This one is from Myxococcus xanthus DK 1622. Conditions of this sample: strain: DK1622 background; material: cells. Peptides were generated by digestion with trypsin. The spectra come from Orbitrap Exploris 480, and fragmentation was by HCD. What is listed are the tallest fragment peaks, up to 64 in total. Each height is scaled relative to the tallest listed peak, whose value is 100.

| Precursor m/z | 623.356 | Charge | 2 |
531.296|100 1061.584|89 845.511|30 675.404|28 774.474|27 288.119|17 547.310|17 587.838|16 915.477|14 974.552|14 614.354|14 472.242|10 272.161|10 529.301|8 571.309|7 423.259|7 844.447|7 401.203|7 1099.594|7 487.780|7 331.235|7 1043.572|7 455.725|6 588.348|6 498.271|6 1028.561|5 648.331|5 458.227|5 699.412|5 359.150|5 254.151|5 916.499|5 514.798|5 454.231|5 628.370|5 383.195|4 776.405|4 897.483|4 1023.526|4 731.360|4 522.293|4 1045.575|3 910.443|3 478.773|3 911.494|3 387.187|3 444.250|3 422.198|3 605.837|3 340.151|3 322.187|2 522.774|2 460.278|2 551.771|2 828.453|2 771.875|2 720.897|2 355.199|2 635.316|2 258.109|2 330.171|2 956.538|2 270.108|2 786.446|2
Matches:
1. AISEAVKSELAK: 0.99
Mods: none | Monoisotopic mass: 1244.6976 Da | Cleavages seen: 11 of 11 | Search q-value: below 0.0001 | Neutral mass: 1244.697 Da
Peak identities:
| m/z | ion |
|---|---|
| 331.235 | y3 |
| 460.278 | y4 |
| 547.310 | y5 |
| 675.404 | y6 |
| 774.474 | y7 |
| 845.511 | y8 |
| 423.259 | y8^2 |
| 974.552 | y9 |
| 487.780 | y9^2 |
| 1061.584 | y10 |
| 531.296 | y10^2 |
| 587.838 | y11^2 |
| 272.161 | b3 |
| 401.203 | b4 |
| 472.242 | b5 |
| 571.309 | b6 |
| 915.477 | b9 |
| 1028.561 | b10 |
| 1099.594 | b11 |
| 529.301 | y5-H2O |
| 956.538 | y9-H2O |
| 478.773 | y9-H2O^2 |
| 1043.572 | y10-H2O |
| 522.293 | y10-H2O^2 |
| 254.151 | b3-H2O |
| 383.195 | b4-H2O |
| 454.231 | b5-H2O |
| 614.354 | prec-H2O^2 |
| 270.108 | int SEA-H2O |
| 288.119 | int SEA |
| 387.187 | int SEAV |